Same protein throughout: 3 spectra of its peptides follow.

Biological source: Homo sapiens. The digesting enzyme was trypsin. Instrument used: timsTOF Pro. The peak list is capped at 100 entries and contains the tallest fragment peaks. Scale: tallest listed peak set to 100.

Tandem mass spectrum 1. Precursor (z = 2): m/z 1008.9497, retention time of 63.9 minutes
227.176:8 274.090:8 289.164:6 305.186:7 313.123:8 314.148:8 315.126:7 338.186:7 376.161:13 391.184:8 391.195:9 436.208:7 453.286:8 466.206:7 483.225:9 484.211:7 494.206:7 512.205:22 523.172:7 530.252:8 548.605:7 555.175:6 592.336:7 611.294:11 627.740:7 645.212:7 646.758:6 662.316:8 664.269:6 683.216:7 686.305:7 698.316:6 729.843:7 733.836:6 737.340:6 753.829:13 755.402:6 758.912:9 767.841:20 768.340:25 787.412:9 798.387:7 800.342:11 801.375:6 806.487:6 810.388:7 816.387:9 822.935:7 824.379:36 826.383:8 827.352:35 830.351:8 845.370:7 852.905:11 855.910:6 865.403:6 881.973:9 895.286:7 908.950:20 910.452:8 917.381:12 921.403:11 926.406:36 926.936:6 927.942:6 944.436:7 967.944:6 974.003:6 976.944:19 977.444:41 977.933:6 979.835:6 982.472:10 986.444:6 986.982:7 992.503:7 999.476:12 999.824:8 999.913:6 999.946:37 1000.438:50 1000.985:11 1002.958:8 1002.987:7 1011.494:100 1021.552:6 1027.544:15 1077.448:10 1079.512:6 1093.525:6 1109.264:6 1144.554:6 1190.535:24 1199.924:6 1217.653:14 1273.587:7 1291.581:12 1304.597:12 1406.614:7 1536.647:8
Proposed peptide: EGSTHNWQHITDQIGM(+15.99)F (confident, 99%)
Interpreted peaks: 313.123 y2; 483.225 y4; 611.294 y5; 827.352 y7; 944.436 y16(2+); 512.205 b5; 1077.448 b9; 1190.535 b10; 1291.581 b11; 1406.614 b12; 767.841 b13(2+); 824.379 b14(2+); 852.905 b15(2+); 926.406 b16(2+); 662.316 y6-CH4SO; 530.252 y9-H2O(2+); 494.206 b5-H2O; 1273.587 b11-H2O; 976.944 parent-CH4SO(2+); 999.946 parent-H2O(2+); 1000.438 parent-NH3(2+); 768.340 b13(2+) isotope; 977.444 parent-CH4SO(2+) isotope

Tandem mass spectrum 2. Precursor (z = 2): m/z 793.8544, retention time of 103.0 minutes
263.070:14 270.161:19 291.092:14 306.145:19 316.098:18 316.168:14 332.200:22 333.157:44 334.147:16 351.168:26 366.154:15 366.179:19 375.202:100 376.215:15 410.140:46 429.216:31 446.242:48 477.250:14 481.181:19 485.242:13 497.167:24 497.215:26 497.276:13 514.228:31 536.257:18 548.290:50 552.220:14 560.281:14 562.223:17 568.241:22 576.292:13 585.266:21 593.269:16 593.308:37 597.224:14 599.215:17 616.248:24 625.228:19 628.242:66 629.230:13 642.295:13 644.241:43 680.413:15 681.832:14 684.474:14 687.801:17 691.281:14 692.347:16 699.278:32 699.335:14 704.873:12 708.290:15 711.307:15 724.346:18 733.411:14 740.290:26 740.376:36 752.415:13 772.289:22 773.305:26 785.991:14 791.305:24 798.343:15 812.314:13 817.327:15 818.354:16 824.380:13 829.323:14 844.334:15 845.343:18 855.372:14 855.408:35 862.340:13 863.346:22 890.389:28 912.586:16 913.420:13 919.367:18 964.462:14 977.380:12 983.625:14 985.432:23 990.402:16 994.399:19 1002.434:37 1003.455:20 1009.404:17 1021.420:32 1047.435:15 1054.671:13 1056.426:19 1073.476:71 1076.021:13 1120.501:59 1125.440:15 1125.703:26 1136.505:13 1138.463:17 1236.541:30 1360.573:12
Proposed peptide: NLFAFFDM(+15.99)AYQGF (confident, 99%)
Interpreted peaks: 351.168 y3; 514.228 y4; 585.266 y5; 994.399 y8; 375.202 b3; 446.242 b4; 593.308 b5; 740.376 b6; 855.408 b7; 1002.434 b8; 1073.476 b9; 1236.541 b10; 333.157 y3-H2O; 568.241 y5-NH3; 829.323 y7-H2O; 977.380 y8-NH3; 429.216 b4-NH3; 366.179 int(FAF); 410.140 int(FDM(+15.99)); 497.167 int(DM(+15.99)AY)

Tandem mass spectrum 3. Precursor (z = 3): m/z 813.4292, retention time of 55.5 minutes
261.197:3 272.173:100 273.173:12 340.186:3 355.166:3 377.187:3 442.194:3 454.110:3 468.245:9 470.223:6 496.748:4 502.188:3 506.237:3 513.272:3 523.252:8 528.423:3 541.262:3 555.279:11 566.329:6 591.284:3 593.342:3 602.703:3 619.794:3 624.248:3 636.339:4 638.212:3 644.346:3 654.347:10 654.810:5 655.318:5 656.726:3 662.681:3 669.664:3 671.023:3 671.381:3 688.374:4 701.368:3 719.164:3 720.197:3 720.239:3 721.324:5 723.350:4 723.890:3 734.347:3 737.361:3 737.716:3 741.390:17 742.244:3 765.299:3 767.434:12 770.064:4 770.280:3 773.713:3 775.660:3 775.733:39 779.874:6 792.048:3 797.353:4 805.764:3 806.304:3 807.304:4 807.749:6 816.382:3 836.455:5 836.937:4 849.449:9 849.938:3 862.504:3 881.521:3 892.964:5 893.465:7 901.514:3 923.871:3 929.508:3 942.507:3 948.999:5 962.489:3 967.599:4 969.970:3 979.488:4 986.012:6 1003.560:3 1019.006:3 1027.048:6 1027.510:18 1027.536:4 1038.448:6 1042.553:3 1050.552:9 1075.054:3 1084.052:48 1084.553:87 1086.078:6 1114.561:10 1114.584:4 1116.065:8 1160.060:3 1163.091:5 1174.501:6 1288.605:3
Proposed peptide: IPEQSVLLLHAC(+71.04)AHNPTGVDPR (confident, 99%)
Interpreted peaks: 272.173 y2; 644.346 y6; 741.390 y7; 496.748 y9(2+); 654.810 y12(2+); 723.350 y13(2+); 779.874 y14(2+); 892.964 y16(2+); 942.507 y17(2+); 986.012 y18(2+); 1114.561 y20(2+); 1163.091 y21(2+); 775.733 y21(3+); 340.186 b3; 468.245 b4; 555.279 b5; 654.347 b6; 767.434 b7; 688.374 b12(2+); 723.890 b13(2+); 849.449 b15(2+); 1084.052 b20(2+); 636.339 b6-H2O; 862.504 b8-H2O; 1075.054 b20-H2O(2+); 807.749 parent-NH3(3+); 442.194 int(PEQS); 470.223 int(PTGVD); 541.262 int(PEQSV); 655.318 y12(2+) isotope; 893.465 y16(2+) isotope; 1084.553 b20(2+) isotope

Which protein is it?
Aspartate aminotransferase, mitochondrial (GOT2, P00505).

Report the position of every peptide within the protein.
IPEQSVLLLHACAHNPTGVDPR (201-222), NLFAFFDMAYQGF (237-249), EGSTHNWQHITDQIGMF (365-381).

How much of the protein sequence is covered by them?
52 of 430 residues; coverage 12%.